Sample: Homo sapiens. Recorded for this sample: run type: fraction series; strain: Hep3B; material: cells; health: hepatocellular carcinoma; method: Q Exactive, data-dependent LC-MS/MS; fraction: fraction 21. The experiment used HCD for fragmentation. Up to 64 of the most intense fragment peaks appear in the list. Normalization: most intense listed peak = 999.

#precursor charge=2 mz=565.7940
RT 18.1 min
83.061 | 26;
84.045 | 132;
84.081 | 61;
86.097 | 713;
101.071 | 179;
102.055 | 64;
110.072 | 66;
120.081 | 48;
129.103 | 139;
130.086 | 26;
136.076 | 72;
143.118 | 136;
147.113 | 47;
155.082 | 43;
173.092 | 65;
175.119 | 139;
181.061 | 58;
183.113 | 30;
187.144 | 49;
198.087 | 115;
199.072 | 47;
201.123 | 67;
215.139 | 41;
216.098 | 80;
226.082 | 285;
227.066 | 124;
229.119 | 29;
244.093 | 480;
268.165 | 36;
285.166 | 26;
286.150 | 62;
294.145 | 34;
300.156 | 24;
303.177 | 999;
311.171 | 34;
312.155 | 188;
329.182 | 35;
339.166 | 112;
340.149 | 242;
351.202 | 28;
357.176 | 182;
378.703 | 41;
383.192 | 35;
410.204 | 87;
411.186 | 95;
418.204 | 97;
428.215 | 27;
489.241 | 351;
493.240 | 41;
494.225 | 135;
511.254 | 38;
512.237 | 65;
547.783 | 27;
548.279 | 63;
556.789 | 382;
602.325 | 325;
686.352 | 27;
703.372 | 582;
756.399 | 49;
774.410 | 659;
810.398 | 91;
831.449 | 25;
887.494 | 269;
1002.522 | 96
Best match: QDIATLADQR
Reliability: near certain
Not ruled out: nothing close
Modifications: none; Molecular formula: C46H79N15O18; Mass error: +0.6 ppm; Bond coverage: 9 of 9; Source protein: Importin-7 (IPO7, O95373); Location: 993-1002; Species: Homo sapiens; Neutral mass: 1129.573 Da; Order taken from the database: none
Annotated peaks:
84.045 Imm-Q-NH3
86.097 Imm-L/I
101.071 a1
155.082 int(AT-H2O)
173.092 int(AT)
175.119 y1
187.144 int(TL-CO)
201.123 int(DI-CO)
215.139 int(TL)
216.098 a2
226.082 b2-H2O
227.066 b2-NH3
229.119 int(DI)
244.093 b2
285.166 y2-H2O
286.150 y2-NH3
300.156 int(DIA)
303.177 y2
329.182 a3
339.166 b3-H2O
340.149 b3-NH3
357.176 b3
378.703 y7-H2O(2+)
410.204 b4-H2O
411.186 b4-NH3
418.204 y3
428.215 b4
489.241 y4
511.254 b5-H2O
512.237 b5-NH3
556.789 parent-H2O(2+)
602.325 y5
686.352 y6-NH3
703.372 y6
756.399 y7-H2O
774.410 y7
810.398 b8-H2O
887.494 y8
1002.522 y9